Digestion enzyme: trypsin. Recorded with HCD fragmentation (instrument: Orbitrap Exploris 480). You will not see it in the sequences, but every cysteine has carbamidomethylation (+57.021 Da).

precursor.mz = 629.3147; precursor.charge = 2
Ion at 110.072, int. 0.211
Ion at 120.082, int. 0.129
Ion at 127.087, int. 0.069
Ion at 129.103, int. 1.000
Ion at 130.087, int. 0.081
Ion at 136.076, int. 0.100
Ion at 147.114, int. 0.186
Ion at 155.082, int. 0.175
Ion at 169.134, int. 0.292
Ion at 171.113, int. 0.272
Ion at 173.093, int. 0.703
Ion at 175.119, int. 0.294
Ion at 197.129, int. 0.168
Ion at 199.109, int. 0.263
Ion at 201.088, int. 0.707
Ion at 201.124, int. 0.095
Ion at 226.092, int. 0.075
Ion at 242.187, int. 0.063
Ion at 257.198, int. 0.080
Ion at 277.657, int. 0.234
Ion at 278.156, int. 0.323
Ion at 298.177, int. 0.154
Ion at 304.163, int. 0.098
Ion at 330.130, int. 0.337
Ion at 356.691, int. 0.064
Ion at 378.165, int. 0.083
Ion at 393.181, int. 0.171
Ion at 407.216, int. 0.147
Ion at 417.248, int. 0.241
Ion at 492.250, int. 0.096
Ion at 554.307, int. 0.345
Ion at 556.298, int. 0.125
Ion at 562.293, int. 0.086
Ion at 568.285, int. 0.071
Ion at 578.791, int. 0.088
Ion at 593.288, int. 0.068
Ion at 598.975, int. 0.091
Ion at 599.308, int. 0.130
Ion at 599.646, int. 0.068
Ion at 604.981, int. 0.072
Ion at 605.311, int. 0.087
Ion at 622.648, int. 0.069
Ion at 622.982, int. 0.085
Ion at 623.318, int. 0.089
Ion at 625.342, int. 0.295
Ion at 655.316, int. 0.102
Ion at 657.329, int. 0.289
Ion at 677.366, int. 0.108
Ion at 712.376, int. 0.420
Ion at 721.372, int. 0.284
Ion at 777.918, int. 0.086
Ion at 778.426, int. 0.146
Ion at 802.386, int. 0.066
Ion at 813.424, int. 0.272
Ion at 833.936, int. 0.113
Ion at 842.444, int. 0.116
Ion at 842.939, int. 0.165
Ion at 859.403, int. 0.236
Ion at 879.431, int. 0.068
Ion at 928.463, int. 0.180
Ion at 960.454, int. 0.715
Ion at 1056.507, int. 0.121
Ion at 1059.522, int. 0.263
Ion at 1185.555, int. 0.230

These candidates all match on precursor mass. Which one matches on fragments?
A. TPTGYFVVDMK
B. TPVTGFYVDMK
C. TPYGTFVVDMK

Answer: B (TPVTGFYVDMK). Matched b and y ions per candidate: 7 for A, 12 for B and 7 for C.

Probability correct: 99%
Annotation: 120.082 [immonium F], 129.103 [y1-H2O], 130.087 [y1-NH3], 136.076 [immonium Y], 147.114 [y1], 171.113 [a2], 199.109 [b2], 278.156 [y2], 298.177 [b3], 378.165 [internal-YVD], 393.181 [y3], 492.250 [y4], 578.791 [y10++], 655.316 [y5], 802.386 [y6], 859.403 [y7], 960.454 [y8], 1059.522 [y9]